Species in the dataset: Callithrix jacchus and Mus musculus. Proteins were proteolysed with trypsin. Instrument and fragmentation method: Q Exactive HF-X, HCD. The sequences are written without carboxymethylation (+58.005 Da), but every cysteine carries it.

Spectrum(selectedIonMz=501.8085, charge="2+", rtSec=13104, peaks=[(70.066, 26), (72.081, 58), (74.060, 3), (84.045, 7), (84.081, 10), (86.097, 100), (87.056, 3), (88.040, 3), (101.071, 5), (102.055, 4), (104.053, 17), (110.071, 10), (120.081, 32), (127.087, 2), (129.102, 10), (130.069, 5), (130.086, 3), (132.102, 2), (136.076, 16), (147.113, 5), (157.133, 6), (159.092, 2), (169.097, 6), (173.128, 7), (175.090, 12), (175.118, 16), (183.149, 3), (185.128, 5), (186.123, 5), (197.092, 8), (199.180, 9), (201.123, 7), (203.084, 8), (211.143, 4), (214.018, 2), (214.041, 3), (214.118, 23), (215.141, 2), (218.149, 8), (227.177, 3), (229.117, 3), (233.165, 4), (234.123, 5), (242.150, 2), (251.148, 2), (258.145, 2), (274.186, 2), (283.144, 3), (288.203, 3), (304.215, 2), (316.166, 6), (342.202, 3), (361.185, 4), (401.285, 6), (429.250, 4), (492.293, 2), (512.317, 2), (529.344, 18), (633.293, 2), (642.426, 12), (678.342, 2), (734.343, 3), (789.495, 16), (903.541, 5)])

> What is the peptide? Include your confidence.
1. VNFLQLLR (99%)

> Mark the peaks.
72.08 immonium V; 84.05 immonium Q-NH3; 86.10 immonium L/I; 87.06 immonium N; 101.07 immonium Q; 120.08 immonium F; 175.12 y1; 186.12 a2; 197.09 b2-NH3; 199.18 int(LL-CO); 214.12 b2; 227.18 int(LL); 242.15 int(LQ); 288.20 y2; 361.19 b3; 401.29 y3; 512.32 y4-NH3; 529.34 y4; 642.43 y5; 789.50 y6; 903.54 y7

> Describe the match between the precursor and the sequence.
The mass error is +0.2 ppm, as the calculated m/z is 501.8084.